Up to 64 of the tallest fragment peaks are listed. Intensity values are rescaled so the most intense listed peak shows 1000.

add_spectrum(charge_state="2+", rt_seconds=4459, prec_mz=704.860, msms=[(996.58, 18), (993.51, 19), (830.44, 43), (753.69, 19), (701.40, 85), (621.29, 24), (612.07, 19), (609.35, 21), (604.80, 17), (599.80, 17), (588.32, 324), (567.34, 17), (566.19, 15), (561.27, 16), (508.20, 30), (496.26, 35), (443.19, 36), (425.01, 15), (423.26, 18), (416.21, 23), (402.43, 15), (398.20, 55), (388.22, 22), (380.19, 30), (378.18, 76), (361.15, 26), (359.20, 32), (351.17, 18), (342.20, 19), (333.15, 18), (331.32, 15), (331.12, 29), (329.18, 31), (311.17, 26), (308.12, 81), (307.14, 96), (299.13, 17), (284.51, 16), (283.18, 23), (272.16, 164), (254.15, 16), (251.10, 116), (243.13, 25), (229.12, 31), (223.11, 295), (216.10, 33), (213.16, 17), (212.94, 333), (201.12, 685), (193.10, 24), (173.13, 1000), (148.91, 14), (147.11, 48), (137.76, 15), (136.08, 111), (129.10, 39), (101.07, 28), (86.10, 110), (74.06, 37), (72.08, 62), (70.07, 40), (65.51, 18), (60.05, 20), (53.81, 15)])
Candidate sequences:
  TVAGSYELPLAC[+57.0215]K, high, 99%
Mods: carbamidomethylation on C12
Elemental formula: C62H101N15O20S
Theoretical neutral mass: 1407.7068 Da
Explained intensity: 68%
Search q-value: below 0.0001
Source protein: 6,7-dimethyl-8-ribityllumazine synthase (CNAG_05712, J9VTV6)
Position in protein: 60-72
Stretches of unproven order: T1-V2, P9-L10
Annotation: {"a2": 173.13, "b2": 201.12, "y5": 588.32, "b3": 272.16, "imm(Y)": 136.08, "imm(L/I)": 86.10, "y2": 307.14, "y6": 701.40, "y3": 378.18, "imm(V)": 72.08, "b5-H2O": 398.20, "y1": 147.11, "y7": 830.44, "imm(P)": 70.07, "y1-H2O": 129.10, "a1": 74.06, "internal AGS": 216.10, "b4": 329.18, "b4-H2O": 311.17, "y3-NH3": 361.15, "internal EL": 243.13, "b5": 416.21, "a5": 388.22, "imm(S)": 60.05, "y8": 993.51, "y11^2+": 604.80, "b6-H2O": 561.27, "b3-H2O": 254.15}
Likely also present: SYGYSNEIGPGVYDIHSPR/3 at m/z 704.33, with b2 251.10, b3 308.12, y3 359.20, y4 496.26, y5 609.35

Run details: organism=Cryptococcus neoformans VNI. Sample details: strain: clinical isolate 2807 (VNI); material: cytoplasmic protein extract of yeast cells; medium: minimal medium. Digestion was done with trypsin. Mass spectrometer: Q Exactive HF.